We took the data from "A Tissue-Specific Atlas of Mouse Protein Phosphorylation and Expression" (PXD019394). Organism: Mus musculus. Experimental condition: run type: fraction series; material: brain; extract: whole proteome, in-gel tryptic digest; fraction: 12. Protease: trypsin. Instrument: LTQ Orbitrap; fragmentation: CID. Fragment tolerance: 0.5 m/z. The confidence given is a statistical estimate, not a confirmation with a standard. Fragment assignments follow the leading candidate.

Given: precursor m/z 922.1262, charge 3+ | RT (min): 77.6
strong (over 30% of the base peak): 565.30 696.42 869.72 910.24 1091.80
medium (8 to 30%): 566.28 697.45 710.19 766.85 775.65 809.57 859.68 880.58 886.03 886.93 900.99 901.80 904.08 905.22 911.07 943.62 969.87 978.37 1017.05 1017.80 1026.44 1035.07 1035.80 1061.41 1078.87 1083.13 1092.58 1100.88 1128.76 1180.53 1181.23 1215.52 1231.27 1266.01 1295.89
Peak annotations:
| m/z | ion |
|---|---|
| 565.30 | y4 |
| 696.42 | y5 +M |
| 809.57 | y6 +L |
| 880.58 | y7 +A |
| 1128.76 | y9 +TM[+15.9949] |
| 1215.52 | y10 +S |
| 775.65 | b16(2+) |
| 869.72 | b18(2+) +ST |
| 1035.07 | b21(2+) +M[+15.9949]AL |
| 1100.88 | b22(2+) +M |
| 1231.27 | b24(2+) +C[+57.0215]T |
| 1295.89 | b25(2+) +E |
| 710.19 | b15-H2O(2+) |
| 969.87 | b20-H2O(2+) |
| 1091.80 | b22-H2O(2+) |
| 566.28 | y4 13C |
| 697.45 | y5 13C |
Peptide: LGTLHGGLTATLVDSISTM[+15.9949]ALMC[+57.0215]TER
Est. probability: 0.90
Elemental formula: C115H198N32O40S3
Calculated mass: 2763.3605 Da
Bond coverage: 9 of 25
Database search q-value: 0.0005
From protein: Acyl-coenzyme A thioesterase 13 (Acot13, Q9CQR4)
Location: 52-77
Species: Mus musculus
Neutral mass: 2763.357 Da
Residues the ladder does not order: L1-I16, C23-T24